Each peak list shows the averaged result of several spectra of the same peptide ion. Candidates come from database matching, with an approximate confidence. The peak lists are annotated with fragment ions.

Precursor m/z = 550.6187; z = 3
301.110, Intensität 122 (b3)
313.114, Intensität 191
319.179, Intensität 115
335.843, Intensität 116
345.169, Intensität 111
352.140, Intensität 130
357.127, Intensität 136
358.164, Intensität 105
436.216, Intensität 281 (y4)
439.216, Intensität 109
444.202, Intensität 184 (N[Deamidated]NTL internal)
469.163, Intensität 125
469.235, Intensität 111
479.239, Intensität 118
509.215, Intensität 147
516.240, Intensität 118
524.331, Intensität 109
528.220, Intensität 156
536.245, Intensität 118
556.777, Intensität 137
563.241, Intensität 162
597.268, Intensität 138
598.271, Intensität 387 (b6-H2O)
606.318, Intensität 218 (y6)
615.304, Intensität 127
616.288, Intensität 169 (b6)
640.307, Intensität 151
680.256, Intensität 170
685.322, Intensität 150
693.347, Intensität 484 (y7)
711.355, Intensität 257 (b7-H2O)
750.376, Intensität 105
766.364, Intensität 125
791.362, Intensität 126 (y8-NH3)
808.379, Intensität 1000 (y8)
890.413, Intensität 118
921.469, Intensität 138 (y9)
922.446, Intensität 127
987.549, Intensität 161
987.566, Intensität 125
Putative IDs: {"AN[Deamidated]NTLTIIDSGIGMTK": "50%", "ANN[Deamidated]TLTIIDSGIGMTK": "40%"}
The doubt is over which residue is modified.

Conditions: Organism: Zea mays. How were the ions fragmented? By CID.